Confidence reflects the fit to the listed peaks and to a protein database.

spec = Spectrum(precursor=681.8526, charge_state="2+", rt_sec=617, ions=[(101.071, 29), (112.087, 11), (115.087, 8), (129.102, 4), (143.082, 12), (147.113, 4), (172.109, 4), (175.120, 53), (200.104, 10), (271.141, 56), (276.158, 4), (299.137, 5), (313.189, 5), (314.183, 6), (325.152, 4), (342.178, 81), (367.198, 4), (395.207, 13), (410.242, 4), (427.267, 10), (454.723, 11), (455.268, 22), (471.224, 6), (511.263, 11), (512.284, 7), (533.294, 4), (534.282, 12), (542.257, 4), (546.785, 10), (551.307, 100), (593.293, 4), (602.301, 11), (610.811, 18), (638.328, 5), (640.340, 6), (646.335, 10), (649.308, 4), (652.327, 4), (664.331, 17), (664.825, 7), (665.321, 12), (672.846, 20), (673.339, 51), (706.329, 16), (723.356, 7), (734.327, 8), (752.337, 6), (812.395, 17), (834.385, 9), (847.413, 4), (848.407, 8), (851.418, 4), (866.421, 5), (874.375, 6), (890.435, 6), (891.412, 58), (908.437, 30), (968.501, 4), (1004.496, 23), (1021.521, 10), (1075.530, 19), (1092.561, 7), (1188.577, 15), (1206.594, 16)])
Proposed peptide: AAQAIGQGDYGRR, firm
Modifications: none
Chemical formula: C56H91N21O19
Matched intensity: 84%
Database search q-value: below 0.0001
Source protein: histidine kinase (DVU_0013, Q72G47)
Protein positions: 208-220
Measured neutral mass: 1361.691 Da
Order not shown by the fragments: G8-D9, Y10-R12
Interpreted peaks: 175.120 is y1+ +R, 551.307 is y4+ +YGR, 723.356 is y6+ +GD, 851.418 is y7+ +Q, 908.437 is y8+ +G, 454.723 is y8++, 1021.521 is y9+ +I, 511.263 is y9++, 1092.561 is y10+ +A, 546.785 is y10++, 610.811 is y11++ +Q, 646.335 is y12++ +A, 143.082 is b2+ +AA, 271.141 is b3+ +Q, 342.178 is b4+ +A, 455.268 is b5+ +I, 512.284 is b6+ +G, 640.340 is b7+ +Q, 812.395 is b9+ +GD, 1188.577 is b12+ +YGR, 533.294 is y4-H2O+, 534.282 is y4-NH3+, 649.308 is y5-NH3+, 706.329 is y6-NH3+, 834.385 is y7-NH3+, 890.435 is y8-H2O+, 891.412 is y8-NH3+, 1004.496 is y9-NH3+, 1075.530 is y10-NH3+, 602.301 is y11-NH3++, 325.152 is b4-NH3+, 115.087 is a2+, 314.183 is a4+, 427.267 is a5+, 672.846 is p-H2O++, 673.339 is p-NH3++, 172.109 is internal-AQ-CO, 200.104 is internal-AQ, 313.189 is internal-QAI, 101.071 is immonium Q, 112.087 is immonium R-NH3

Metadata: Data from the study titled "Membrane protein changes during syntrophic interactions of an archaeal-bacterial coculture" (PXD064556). Organisms in this study: Nitratidesulfovibrio vulgaris str. Hildenborough and Methanococcus maripaludis S2. Conditions of this sample: material: whole cells; medium: CCMA medium, anaerobic, 37 °C; time: stationary phase. The proteins were cleaved with trypsin. MS instrument: Orbitrap Exploris 480 | fragmentation: HCD.